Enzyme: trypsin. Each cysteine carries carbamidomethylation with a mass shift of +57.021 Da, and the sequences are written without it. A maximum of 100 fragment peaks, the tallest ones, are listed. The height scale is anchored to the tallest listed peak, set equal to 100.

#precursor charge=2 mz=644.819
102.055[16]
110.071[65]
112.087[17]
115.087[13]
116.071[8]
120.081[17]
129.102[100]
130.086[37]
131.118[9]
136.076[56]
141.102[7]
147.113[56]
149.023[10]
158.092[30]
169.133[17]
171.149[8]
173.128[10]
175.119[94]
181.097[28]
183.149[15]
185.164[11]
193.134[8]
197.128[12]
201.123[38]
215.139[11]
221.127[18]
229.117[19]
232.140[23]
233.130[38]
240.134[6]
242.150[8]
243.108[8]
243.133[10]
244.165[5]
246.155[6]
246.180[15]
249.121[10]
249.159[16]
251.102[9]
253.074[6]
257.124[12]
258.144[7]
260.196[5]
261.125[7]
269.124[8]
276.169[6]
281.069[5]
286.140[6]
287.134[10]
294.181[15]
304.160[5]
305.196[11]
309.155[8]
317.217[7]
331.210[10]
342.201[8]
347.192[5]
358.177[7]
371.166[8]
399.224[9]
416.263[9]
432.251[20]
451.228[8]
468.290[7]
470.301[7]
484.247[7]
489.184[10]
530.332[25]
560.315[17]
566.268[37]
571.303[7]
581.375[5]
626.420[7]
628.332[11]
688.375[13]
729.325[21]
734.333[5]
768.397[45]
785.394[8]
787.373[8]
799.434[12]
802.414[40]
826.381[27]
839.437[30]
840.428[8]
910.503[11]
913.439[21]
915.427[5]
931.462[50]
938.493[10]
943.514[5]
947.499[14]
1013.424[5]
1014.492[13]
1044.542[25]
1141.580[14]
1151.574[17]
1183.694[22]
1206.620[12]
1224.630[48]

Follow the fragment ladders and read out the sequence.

Precursor m/z 644.819, charge 2+, neutral mass 1287.623 Da.

y series read C-terminus first; origin at water plus a proton (19.018):
y1 175.119: +156.101 = R
y2 232.140: +57.021 = G
y3 331.210: +99.070 = V
y4 432.251: +101.041 = T
y5 560.315: +128.064 = Q
y6 688.375: +128.060 = Q
y7 802.414: +114.039 = N
y8 931.462: +129.048 = E
y9 1044.542: +113.080 = L/I
y10 1141.580: +97.038 = P
Spacing between the final y ion and MH+: 147.05 = M(+15.99)

b series, N-terminal residue first, counted from a proton (1.007):
b(n) 358.177: +357.170 = an unassigned stretch
b(n) 729.325: +371.148 = an unassigned stretch

The peptide in the match is M[+15.9949]PLENQQTVGR, at 1287.624 Da by calculation. Note that the steps do not separate L from I.

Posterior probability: 99%
Identified fragments: {"175.119": "y1", "232.140": "y2", "331.210": "y3", "432.251": "y4", "560.315": "y5", "688.375": "y6", "802.414": "y7", "931.462": "y8", "1044.542": "y9", "1141.580": "y10", "571.303": "y10(2+)", "358.177": "b3", "729.325": "b6", "158.092": "y1-NH3", "785.394": "y7-NH3", "913.439": "y8-H2O", "181.097": "b2-CH4SO", "294.181": "b3-CH4SO", "240.134": "internal-TVG-H2O", "258.144": "internal-TVG", "371.166": "internal-NQQ", "102.055": "imm(E)", "112.087": "imm(R-NH3)"}